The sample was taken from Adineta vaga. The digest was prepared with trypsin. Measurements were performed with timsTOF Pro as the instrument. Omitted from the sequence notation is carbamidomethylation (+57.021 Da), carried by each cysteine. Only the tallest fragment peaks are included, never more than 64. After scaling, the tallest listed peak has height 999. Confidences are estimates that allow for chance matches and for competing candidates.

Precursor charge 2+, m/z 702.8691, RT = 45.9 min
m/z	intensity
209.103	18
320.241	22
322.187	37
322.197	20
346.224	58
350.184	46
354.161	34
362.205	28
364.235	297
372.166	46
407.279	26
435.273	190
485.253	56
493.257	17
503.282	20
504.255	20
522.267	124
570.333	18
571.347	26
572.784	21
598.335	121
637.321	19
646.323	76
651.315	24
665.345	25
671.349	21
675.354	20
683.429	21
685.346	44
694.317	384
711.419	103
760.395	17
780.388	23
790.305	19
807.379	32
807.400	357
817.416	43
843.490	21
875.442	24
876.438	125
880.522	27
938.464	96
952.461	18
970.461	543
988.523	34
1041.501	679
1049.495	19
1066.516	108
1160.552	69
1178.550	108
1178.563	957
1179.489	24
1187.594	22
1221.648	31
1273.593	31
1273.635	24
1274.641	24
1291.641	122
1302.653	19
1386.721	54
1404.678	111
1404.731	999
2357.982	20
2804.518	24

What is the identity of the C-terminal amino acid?
Arginine (R)

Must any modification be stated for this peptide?
The answer is no.

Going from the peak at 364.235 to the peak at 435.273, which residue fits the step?
The step is 71.038; alanine (A) has residue mass 71.037 and matches it.

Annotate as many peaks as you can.
y2 +FR 322.187
y4 +EA 522.267
y6 +GD 694.317
y7 +I 807.400
y8 +Y 970.461
y9 +A 1041.501
y10 +H 1178.563
y11 +L 1291.641
y11²⁺ 646.323
b3 +LLH 364.235
b4 +A 435.273
b5 +Y 598.335
b6 +I 711.419
y4-H2O 504.255
y8-H2O 952.461
y10-H2O 1160.552
y11-H2O 1273.635
y11-H2O²⁺ 637.321
b3-H2O 346.224
a4 407.279
a6 683.429
p 1404.731
HA internal 209.103
HAY internal 372.166
LHAY internal 485.253
y11-H2O M+1 1274.641

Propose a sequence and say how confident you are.
LLHAYIGDEAFR - 0.99

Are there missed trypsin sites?
No.

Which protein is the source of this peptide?
Aminopeptidase (XAT740_LOCUS37899, A0A815R143, Adineta ricciae), residues 510 to 521 (other genes whose proteins hold it: 2).

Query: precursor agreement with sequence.
Compared with the calculated m/z (702.8672), the error amounts to +2.8 ppm.

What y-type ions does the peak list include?
y2, y4, y6, y7, y8, y9, y10 and y11.